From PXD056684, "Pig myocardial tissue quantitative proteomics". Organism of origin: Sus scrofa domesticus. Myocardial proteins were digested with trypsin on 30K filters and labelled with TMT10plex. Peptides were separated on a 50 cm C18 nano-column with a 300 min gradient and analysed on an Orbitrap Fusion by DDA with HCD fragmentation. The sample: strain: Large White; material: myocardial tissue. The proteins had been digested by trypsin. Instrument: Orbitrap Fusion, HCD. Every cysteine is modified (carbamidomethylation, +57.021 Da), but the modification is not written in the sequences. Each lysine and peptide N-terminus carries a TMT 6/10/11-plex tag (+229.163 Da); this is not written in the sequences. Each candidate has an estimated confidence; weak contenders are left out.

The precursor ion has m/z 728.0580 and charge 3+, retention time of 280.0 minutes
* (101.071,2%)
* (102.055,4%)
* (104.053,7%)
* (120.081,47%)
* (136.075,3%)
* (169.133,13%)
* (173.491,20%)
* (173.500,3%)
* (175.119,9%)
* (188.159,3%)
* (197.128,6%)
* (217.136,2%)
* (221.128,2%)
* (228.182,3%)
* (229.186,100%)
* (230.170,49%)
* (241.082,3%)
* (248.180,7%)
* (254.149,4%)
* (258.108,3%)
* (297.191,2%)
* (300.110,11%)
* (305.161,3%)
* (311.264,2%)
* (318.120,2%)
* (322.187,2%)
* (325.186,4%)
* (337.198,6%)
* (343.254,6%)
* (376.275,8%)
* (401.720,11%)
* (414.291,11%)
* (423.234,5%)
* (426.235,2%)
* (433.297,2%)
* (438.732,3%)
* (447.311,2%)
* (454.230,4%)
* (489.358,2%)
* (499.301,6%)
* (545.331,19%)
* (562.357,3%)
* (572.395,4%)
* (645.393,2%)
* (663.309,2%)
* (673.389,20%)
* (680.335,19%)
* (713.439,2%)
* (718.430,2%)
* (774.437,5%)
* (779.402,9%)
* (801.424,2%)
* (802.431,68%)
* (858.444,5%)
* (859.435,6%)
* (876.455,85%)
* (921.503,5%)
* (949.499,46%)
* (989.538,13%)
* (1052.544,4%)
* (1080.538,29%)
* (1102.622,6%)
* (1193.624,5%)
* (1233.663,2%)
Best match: LAMQEFMILPVGAETFR - 0.99
Mods: only the fixed ones | Molecular formula: C97[13C]4H161N22[15N]O26S2 | Monoisotopic mass: 2181.1529 Da | Share of listed intensity explained: 71% | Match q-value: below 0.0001 | Protein: phosphopyruvate hydratase (ENO1, A0A0B8RSY9) | Location: 163-179 | Stretches of unproven order: G12-E14
Labelled peaks:
* (101.071,2%) [imm Q]
* (102.055,4%) [imm E]
* (104.053,7%) [imm M]
* (120.081,47%) [imm F]
* (136.075,3%) [unassigned]
* (169.133,13%) [internal-PV-CO]
* (173.491,20%) [unassigned]
* (173.500,3%) [unassigned]
* (175.119,9%) [y1]
* (188.159,3%) [unassigned]
* (197.128,6%) [internal-PV]
* (217.136,2%) [unassigned]
* (221.128,2%) [unassigned]
* (228.182,3%) [unassigned]
* (229.186,100%) [unassigned]
* (230.170,49%) [whole tag]
* (241.082,3%) [unassigned]
* (248.180,7%) [unassigned]
* (254.149,4%) [internal-PVG]
* (258.108,3%) [internal-QE]
* (297.191,2%) [unassigned]
* (300.110,11%) [unassigned]
* (305.161,3%) [y2-NH3]
* (311.264,2%) [unassigned]
* (318.120,2%) [unassigned]
* (322.187,2%) [y2]
* (325.186,4%) [internal-PVGA]
* (337.198,6%) [unassigned]
* (343.254,6%) [b1]
* (376.275,8%) [unassigned]
* (401.720,11%) [unassigned]
* (414.291,11%) [b2]
* (423.234,5%) [y3]
* (426.235,2%) [unassigned]
* (433.297,2%) [unassigned]
* (438.732,3%) [y8 2+]
* (447.311,2%) [unassigned]
* (454.230,4%) [internal-PVGAE]
* (489.358,2%) [unassigned]
* (499.301,6%) [unassigned]
* (545.331,19%) [b3]
* (562.357,3%) [unassigned]
* (572.395,4%) [unassigned]
* (645.393,2%) [a4]
* (663.309,2%) [y6-NH3]
* (673.389,20%) [b4]
* (680.335,19%) [y6]
* (713.439,2%) [unassigned]
* (718.430,2%) [unassigned]
* (774.437,5%) [a5]
* (779.402,9%) [y7]
* (801.424,2%) [unassigned]
* (802.431,68%) [b5]
* (858.444,5%) [y8-H2O]
* (859.435,6%) [y8-NH3]
* (876.455,85%) [y8]
* (921.503,5%) [a6]
* (949.499,46%) [b6]
* (989.538,13%) [y9]
* (1052.544,4%) [a7]
* (1080.538,29%) [b7]
* (1102.622,6%) [y10]
* (1193.624,5%) [b8]
* (1233.663,2%) [y11]